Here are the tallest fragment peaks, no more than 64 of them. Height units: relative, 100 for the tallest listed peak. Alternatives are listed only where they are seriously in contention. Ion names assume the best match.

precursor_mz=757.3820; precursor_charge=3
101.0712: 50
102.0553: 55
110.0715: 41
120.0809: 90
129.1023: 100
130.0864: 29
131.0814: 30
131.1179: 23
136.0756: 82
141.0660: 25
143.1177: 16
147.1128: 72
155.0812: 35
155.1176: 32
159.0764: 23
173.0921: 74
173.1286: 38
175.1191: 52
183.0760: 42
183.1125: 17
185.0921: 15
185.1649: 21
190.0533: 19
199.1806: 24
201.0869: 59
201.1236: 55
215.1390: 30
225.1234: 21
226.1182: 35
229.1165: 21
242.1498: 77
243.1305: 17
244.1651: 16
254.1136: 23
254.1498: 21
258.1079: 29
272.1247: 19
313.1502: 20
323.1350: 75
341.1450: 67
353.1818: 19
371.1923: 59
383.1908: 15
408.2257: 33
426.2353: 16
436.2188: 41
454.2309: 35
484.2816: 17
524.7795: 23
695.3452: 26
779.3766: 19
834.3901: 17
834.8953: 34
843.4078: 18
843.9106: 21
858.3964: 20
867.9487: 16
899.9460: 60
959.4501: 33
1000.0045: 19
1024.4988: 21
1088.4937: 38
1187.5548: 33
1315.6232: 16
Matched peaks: 101.0712: imm(Q) | 102.0553: a1 | 129.1023: y1-H2O | 130.0864: y1-NH3 | 136.0756: imm(Y) | 147.1128: y1 | 173.0921: a2 | 183.0760: b2-H2O | 201.0869: b2 | 254.1136: b3-H2O | 272.1247: b3 | 341.1450: b4-H2O | 353.1818: int. LQE-H2O | 371.1923: int. LQE | 454.2309: b5-H2O | 695.3452: y6 | 779.3766: y13++ | 834.3901: y14-H2O++ | 834.8953: y14-NH3++ | 843.4078: y14++ | 843.9106: y14++ isotope | 858.3964: y7 | 867.9487: y15-CH4SO++ | 899.9460: y15++ | 959.4501: y8 | 1000.0045: y17++ | 1024.4988: y9-CH4SO | 1088.4937: y9 | 1187.5548: y10 | 1315.6232: y11
Peptide call: EAASILQELQVETYGSM(ox)EKK (99%)
Calculated mass: 2269.1148 Da
Precursor mass error: +4.1 ppm
Taxon: Homo sapiens
Order not fixed by the main ion series: E1-A2, S4-I5, E8-L9, G15-K19

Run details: The sample analysed here came from Homo sapiens. The sample: strain: primary erythroid progenitor (CFU-E) cells; material: whole cell lysate; clinical group: healthy donor; treatment: unstimulated, growth factor deprived; method: label-free LC-MS/MS, Q Exactive. Proteins were proteolysed with trypsin. The peptide ions were fragmented by HCD.